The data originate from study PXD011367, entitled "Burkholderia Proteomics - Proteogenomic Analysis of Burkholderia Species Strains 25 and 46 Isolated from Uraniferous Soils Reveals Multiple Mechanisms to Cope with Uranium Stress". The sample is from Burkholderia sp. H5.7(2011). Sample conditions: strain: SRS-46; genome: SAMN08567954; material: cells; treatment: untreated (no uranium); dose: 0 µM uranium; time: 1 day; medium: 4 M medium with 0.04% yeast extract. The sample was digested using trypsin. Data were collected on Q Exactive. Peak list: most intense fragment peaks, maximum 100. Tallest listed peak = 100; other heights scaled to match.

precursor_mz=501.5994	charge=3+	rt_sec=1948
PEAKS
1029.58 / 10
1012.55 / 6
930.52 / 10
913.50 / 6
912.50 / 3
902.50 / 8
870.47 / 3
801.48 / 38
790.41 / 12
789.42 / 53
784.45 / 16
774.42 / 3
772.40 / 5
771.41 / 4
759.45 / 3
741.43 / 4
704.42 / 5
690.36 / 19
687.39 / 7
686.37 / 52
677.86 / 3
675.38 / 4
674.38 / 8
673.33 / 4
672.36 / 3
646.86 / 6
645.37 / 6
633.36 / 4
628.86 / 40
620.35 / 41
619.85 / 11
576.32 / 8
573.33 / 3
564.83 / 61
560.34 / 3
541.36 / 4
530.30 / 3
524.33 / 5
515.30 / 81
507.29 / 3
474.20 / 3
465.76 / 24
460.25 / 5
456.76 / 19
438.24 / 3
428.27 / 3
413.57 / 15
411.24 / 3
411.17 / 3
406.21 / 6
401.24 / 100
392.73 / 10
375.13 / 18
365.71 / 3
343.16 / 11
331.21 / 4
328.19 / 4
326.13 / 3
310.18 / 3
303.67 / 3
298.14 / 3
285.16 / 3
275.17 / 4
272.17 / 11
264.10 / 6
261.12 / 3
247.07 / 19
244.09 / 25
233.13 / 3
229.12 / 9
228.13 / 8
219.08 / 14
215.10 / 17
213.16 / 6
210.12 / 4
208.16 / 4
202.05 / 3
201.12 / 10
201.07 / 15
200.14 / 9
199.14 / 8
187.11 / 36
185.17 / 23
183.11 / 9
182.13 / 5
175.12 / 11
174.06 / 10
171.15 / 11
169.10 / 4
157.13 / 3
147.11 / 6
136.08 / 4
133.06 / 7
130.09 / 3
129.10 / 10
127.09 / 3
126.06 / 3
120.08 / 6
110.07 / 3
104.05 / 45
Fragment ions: 175.12 -> y1; 272.17 -> y2; 428.27 -> y3; 541.36 -> y4; 704.42 -> y5; 801.48 -> y6; 401.24 -> y6 2+; 930.52 -> y7; 465.76 -> y7 2+; 1029.58 -> y8; 515.30 -> y8 2+; 564.83 -> y9 2+; 628.86 -> y10 2+; 686.37 -> y11 2+; 247.07 -> b2; 375.13 -> b3; 474.20 -> b4; 411.24 -> y3-NH3; 524.33 -> y4-NH3; 687.39 -> y5-NH3; 784.45 -> y6-NH3; 392.73 -> y6-NH3 2+; 912.50 -> y7-H2O; 913.50 -> y7-NH3; 456.76 -> y7-H2O 2+; 1012.55 -> y8-NH3; 619.85 -> y10-H2O 2+; 620.35 -> y10-NH3 2+; 677.86 -> y11-NH3 2+; 219.08 -> a2; 171.15 -> VV-CO internal; 199.14 -> VV internal; 200.14 -> QV-CO internal; 201.12 -> VE-CO internal; 228.13 -> QV internal; 229.12 -> VE internal; 233.13 -> PY-CO internal; 244.09 -> DQ internal; 261.12 -> PY internal; 310.18 -> VVE-H2O internal; 328.19 -> VVE internal; 343.16 -> DQV internal; 104.05 -> M immonium; 136.08 -> Y immonium
Proposed peptides:
1) MDQVVEPYIRPR - 99%
Modifications: none
Calculated monoisotopic mass: 1501.7711 Da
Mass error: +3.5 ppm
Share of listed intensity explained: 66%
Cleavages seen: 11 of 11
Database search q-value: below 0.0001
Order not fixed by the main ion series: none